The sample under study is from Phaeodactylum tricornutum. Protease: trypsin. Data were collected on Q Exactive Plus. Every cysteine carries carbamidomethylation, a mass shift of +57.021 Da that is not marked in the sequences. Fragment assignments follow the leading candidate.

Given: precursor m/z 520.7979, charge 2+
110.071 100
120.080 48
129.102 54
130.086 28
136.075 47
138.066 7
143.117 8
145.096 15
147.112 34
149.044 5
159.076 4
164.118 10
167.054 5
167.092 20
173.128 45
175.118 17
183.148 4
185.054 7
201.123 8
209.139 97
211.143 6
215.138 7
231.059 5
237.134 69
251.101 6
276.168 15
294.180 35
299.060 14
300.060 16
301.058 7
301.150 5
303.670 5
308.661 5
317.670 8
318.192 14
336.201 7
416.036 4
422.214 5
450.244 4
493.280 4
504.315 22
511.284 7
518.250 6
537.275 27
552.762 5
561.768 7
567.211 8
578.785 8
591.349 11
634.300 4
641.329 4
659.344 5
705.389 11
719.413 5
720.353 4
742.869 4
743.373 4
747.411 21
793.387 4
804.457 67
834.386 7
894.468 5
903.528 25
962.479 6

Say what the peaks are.
147.112 is y1 +K | 294.180 is y2 +F | 504.315 is y4 +PL | 591.349 is y5 +S | 705.389 is y6 +N | 804.457 is y7 +V | 903.528 is y8 +V | 237.134 is b2 +HV | 336.201 is b3 +V | 450.244 is b4 +N | 537.275 is b5 +S | 317.670 is b6++ +P | 747.411 is b7 +L | 129.102 is y1-H2O | 130.086 is y1-NH3 | 276.168 is y2-H2O | 318.192 is b3-H2O | 308.661 is b6-H2O++ | 209.139 is a2 | 719.413 is a7 | 183.148 is internal-PL-CO | 211.143 is internal-PL | 301.150 is internal-VNS | 110.071 is immonium H | 120.080 is immonium F

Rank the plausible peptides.
HVVNSPLFK
Match probability: 0.99

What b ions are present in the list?
b2, b3, b4, b5, b6 and b7.

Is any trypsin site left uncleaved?
None present.

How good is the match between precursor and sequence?
The m/z should be 520.7980 in theory, so the error is -0.2 ppm.